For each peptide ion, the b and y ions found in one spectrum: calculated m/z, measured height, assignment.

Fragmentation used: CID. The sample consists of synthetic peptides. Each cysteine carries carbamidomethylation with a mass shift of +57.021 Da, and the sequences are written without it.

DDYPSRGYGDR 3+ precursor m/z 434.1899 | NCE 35
174.087:0.5 <y3++>
175.119:1.9 <y1>
231.061:12.8 <b2>
255.619:0.4 <y4++>
284.130:0.4 <y5++>
290.146:0.2 <y2>
347.167:5.5 <y3>
362.180:2.4 <y6++>
367.659:1.6 <b6++>
394.124:18.0 <b3>
396.170:9.7 <b7++>
405.696:10.4 <y7++>
454.223:100.0 <y8++>
477.701:2.3 <b8++>
491.177:1.1 <b4>
506.212:0.6 <b9++>
510.231:1.2 <y4>
535.754:71.6 <y9++>
563.725:0.5 <b10++>
567.252:3.6 <y5>
578.209:0.2 <b5>
593.268:2.1 <y10++>
723.353:0.1 <y6>
734.310:0.5 <b6>
791.332:0.1 <b7>

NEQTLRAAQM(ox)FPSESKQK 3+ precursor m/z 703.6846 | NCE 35
244.093:4.5 <b2>
245.653:0.5 <y4++>
275.171:2.0 <y2>
310.174:0.1 <y5++>
371.696:2.2 <b6++>
372.151:5.8 <b3>
402.217:17.1 <y7++>
403.266:4.1 <y3>
407.214:1.4 <b7++>
442.733:2.7 <b8++>
473.199:3.6 <b4>
475.751:6.9 <y8++>
490.298:10.5 <y4>
506.762:10.9 <b9++>
549.268:11.0 <y9++>
580.280:51.0 <b10++>
586.283:1.9 <b5>
613.298:5.1 <y10++>
619.341:3.6 <y5>
648.816:4.0 <y11++>
653.814:10.5 <b11++>
684.335:7.3 <y12++>
706.373:0.4 <y6>
742.384:6.6 <b6>
745.856:0.6 <b13++>
762.385:12.7 <y13++>
803.426:100.0 <y7>
810.378:3.6 <b14++>
813.421:6.1 <b7>
818.927:16.7 <y14++>
869.451:42.6 <y15++>
884.458:16.3 <b8>
933.481:60.2 <y16++>
950.494:19.5 <y8>
981.971:13.8 <b17++>
998.002:0.8 <y17++>
1012.517:8.7 <b9>
1097.530:7.0 <y9>
1159.552:6.4 <b10>
1225.588:2.1 <y10>
1296.625:0.1 <y11>
1306.621:9.2 <b11>
1367.662:0.5 <y12>
1403.674:0.1 <b12>
1490.706:0.2 <b13>
1619.748:0.3 <b14>

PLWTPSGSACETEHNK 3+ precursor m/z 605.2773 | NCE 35
211.144:7.0 <b2>
261.156:4.3 <y2>
264.132:0.2 <y4++>
314.656:0.9 <y5++>
379.177:1.2 <y6++>
397.223:4.8 <b3>
398.215:2.0 <y3>
459.193:2.3 <y7++>
494.711:1.4 <y8++>
498.271:7.3 <b4>
527.257:1.0 <y4>
538.227:1.3 <y9++>
566.738:1.1 <y10++>
595.324:2.1 <b5>
610.254:0.2 <y11++>
628.305:2.8 <y5>
658.780:39.9 <y12++>
682.356:0.4 <b6>
709.304:26.7 <y13++>
739.377:0.5 <b7>
757.348:2.3 <y6>
777.338:2.9 <b14++>
802.344:100.0 <y14++>
826.409:0.6 <b8>
834.360:2.7 <b15++>
858.886:10.7 <y15++>
897.446:1.1 <b9>
917.378:2.1 <y7>
988.415:0.4 <y8>
1057.477:0.3 <b10>
1075.447:0.2 <y9>
1132.469:0.4 <y10>
1186.520:0.1 <b11>
1219.501:0.2 <y11>
1316.554:1.3 <y12>
1417.601:0.1 <y13>

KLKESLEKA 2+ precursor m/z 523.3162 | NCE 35
218.150:10.7 <y2>
242.186:5.4 <b2>
338.679:0.6 <y6++>
347.193:3.9 <y3>
370.281:5.4 <b3>
402.727:3.6 <y7++>
414.745:11.2 <b7++>
459.269:12.4 <y8++>
460.277:4.0 <y4>
478.792:100.0 <b8++>
499.324:7.7 <b4>
547.309:7.9 <y5>
586.356:2.7 <b5>
676.351:10.5 <y6>
699.440:9.8 <b6>
804.446:21.4 <y7>
828.483:47.4 <b7>
917.530:22.3 <y8>

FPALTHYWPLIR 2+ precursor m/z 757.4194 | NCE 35
245.128:5.0 <b2>
288.203:2.1 <y2>
316.166:9.8 <b3>
334.182:0.7 <b6++>
401.287:12.9 <y3>
415.713:0.3 <b7++>
424.245:0.4 <y6++>
429.250:7.0 <b4>
492.774:17.1 <y7++>
498.340:56.3 <y4>
508.753:0.5 <b8++>
530.297:7.0 <b5>
543.298:9.1 <y8++>
557.279:0.8 <b9++>
599.840:27.8 <y9++>
613.821:1.1 <b10++>
635.359:40.7 <y10++>
667.356:20.5 <b6>
670.364:1.3 <b11++>
683.885:36.4 <y11++>
684.419:100.0 <y5>
830.420:25.8 <b7>
847.482:74.3 <y6>
984.541:78.0 <y7>
1016.499:28.2 <b8>
1085.589:66.7 <y8>
1113.552:1.3 <b9>
1198.673:26.5 <y9>
1226.636:3.3 <b10>
1269.710:17.2 <y10>
1339.720:11.4 <b11>
1366.763:1.1 <y11>

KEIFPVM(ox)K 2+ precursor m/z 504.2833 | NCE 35
147.113:1.4 <y1>
245.638:0.3 <y4++>
258.145:8.2 <b2>
294.148:8.2 <y2>
308.179:1.3 <b5++>
319.173:0.9 <y5++>
357.713:1.0 <b6++>
371.229:14.6 <b3>
375.715:0.8 <y6++>
393.217:2.4 <y3>
431.231:3.6 <b7++>
490.269:48.1 <y4>
518.297:16.8 <b4>
615.350:1.6 <b5>
637.338:39.1 <y5>
714.419:13.0 <b6>
750.422:59.9 <y6>
861.454:18.3 <b7>
879.464:100.0 <y7>

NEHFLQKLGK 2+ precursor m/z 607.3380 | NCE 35
204.134:12.7 <y2>
244.093:6.1 <b2>
287.190:12.1 <y5++>
317.218:18.1 <y3>
321.156:0.8 <b5++>
381.152:22.5 <b3>
385.185:7.5 <b6++>
417.266:1.8 <y7++>
445.313:16.2 <y4>
449.233:27.1 <b7++>
485.795:89.0 <y8++>
505.775:100.0 <b8++>
528.220:19.2 <b4>
534.285:19.7 <b9++>
550.317:42.5 <y9++>
573.372:20.5 <y5>
641.304:11.0 <b5>
686.456:25.4 <y6>
769.363:23.1 <b6>
833.524:39.2 <y7>
897.458:21.6 <b7>
970.583:34.7 <y8>
1010.542:17.6 <b8>
1067.563:24.5 <b9>
1099.626:3.1 <y9>

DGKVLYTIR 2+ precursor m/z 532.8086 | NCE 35
173.056:0.4 <b2>
175.119:2.9 <y1>
257.155:0.6 <b5++>
276.661:1.0 <y4++>
288.203:2.5 <y2>
301.151:11.8 <b3>
333.203:0.3 <y5++>
338.687:0.3 <b6++>
389.211:10.6 <b7++>
389.251:10.6 <y3>
400.219:34.9 <b4>
445.753:0.5 <b8++>
446.784:14.0 <y7++>
475.295:82.9 <y8++>
513.303:15.6 <b5>
552.314:36.1 <y4>
665.398:100.0 <y5>
676.366:5.4 <b6>
764.466:76.6 <y6>
777.414:1.3 <b7>
890.498:2.3 <b8>
892.561:0.5 <y7>
949.583:0.1 <y8>

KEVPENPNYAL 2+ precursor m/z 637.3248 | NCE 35
203.139:4.2 <y2>
258.145:2.9 <b2>
292.158:0.1 <b5++>
349.179:0.3 <b6++>
357.213:38.2 <b3>
366.202:1.2 <y3>
397.706:0.2 <b7++>
454.266:1.3 <b4>
454.727:1.3 <b8++>
480.245:0.5 <y4>
536.259:25.2 <b9++>
571.777:100.0 <b10++>
577.298:27.2 <y5>
583.309:9.2 <b5>
691.341:7.7 <y6>
697.352:28.4 <b6>
794.404:0.6 <b7>
820.384:1.0 <y7>
908.447:5.1 <b8>
917.436:59.1 <y8>
1016.505:2.8 <y9>
1071.510:20.4 <b9>
1142.548:4.4 <b10>
1145.547:0.4 <y10>

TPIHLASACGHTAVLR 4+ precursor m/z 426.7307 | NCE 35
144.605:0.1 <y2++>
175.119:3.5 <y1>
194.139:0.4 <y3++>
199.108:3.2 <b2>
225.129:0.9 <b4++>
229.658:0.4 <y4++>
280.182:1.0 <y5++>
281.671:7.1 <b5++>
288.203:0.9 <y2>
305.161:0.7 <y8+++>
312.192:0.9 <b3>
317.190:11.1 <b6++>
348.711:2.9 <y6++>
377.222:1.9 <y7++>
381.529:2.2 <y11+++>
382.522:4.9 <b11+++>
387.271:3.4 <y3>
396.224:1.4 <b8++>
416.205:8.7 <b12+++>
439.884:0.5 <b13+++>
449.251:10.8 <b4>
457.237:9.3 <y8++>
458.309:4.6 <y4>
476.239:0.5 <b9++>
492.756:8.4 <y9++>
502.605:31.8 <y14+++>
504.750:0.7 <b10++>
510.601:1.1 <b15+++>
534.956:100.0 <y15+++>
536.272:62.5 <y10++>
559.356:5.9 <y5>
562.335:7.8 <b5>
571.790:21.7 <y11++>
573.280:5.0 <b11++>
628.332:9.2 <y12++>
633.372:1.7 <b6>
659.322:0.4 <b13++>
696.862:3.3 <y13++>
708.856:0.6 <b14++>
720.404:0.5 <b7>
753.404:1.1 <y14++>
753.437:1.1 <y7>
765.398:0.1 <b15++>
791.441:0.2 <b8>
913.467:0.2 <y8>
951.472:0.1 <b9>
984.504:0.1 <y9>
1008.493:0.1 <b10>
1071.536:0.1 <y10>
1142.573:0.1 <y11>

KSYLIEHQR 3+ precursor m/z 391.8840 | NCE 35
152.092:0.1 <y2++>
175.119:1.8 <y1>
190.102:0.1 <b3++>
216.134:0.2 <b2>
220.622:9.0 <y3++>
285.143:2.0 <y4++>
303.178:7.4 <y2>
303.186:7.4 <b5++>
341.685:3.3 <y5++>
367.708:0.4 <b6++>
379.198:0.4 <b3>
398.227:6.1 <y6++>
436.237:2.2 <b7++>
440.236:12.4 <y3>
479.759:18.3 <y7++>
492.282:4.3 <b4>
500.267:0.3 <b8++>
523.275:100.0 <y8++>
569.279:10.7 <y4>
605.366:2.1 <b5>
682.363:4.6 <y5>
734.408:0.8 <b6>
795.447:1.8 <y6>
871.467:0.3 <b7>
958.510:0.1 <y7>
999.526:0.1 <b8>

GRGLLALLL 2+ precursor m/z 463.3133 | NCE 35
132.102:0.4 <y1>
214.130:0.2 <b2>
245.186:11.0 <y2>
249.163:0.1 <b5++>
271.151:0.1 <b3>
341.224:7.0 <b7++>
358.270:2.4 <y3>
384.235:32.3 <b4>
397.766:100.0 <b8++>
429.307:1.2 <y4>
434.803:1.1 <y8++>
497.319:2.0 <b5>
542.391:0.4 <y5>
568.357:4.3 <b6>
655.475:0.1 <y6>
681.441:26.5 <b7>
712.497:0.1 <y7>
794.525:12.7 <b8>